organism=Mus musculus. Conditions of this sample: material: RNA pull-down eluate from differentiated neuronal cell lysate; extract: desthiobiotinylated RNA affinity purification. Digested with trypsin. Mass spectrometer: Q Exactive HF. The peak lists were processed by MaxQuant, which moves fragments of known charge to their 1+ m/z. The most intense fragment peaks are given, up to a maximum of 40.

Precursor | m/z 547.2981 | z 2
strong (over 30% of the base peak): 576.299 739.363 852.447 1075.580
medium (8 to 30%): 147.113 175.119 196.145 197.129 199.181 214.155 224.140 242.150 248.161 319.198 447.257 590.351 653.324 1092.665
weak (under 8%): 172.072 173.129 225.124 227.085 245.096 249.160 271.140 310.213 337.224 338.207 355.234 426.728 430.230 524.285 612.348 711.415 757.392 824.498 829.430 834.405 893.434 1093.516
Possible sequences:
#1 QLIYEQATK (secure, 99%)
Modified residues: none
Molecular formula: C49H80N12O16
Precursor error: +0.1 ppm
Cleavages seen: 7 of 8
Peptide ends: one end was not made by the enzyme
Order not shown by the fragments: Q1-L2
Peaks accounted for: 739.363: y6, 852.447: y7, 576.299: y5, 214.155: a2, 224.140: b2-H2O, 147.113: y1, 447.257: y4, 242.150: b2, 319.198: y3, 248.161: y2, 337.224: b3-H2O, 225.124: b2-NH3, 338.207: b3-NH3, 430.230: y4-NH3, 757.392: b6-H2O, 426.728: y7++, 355.234: b3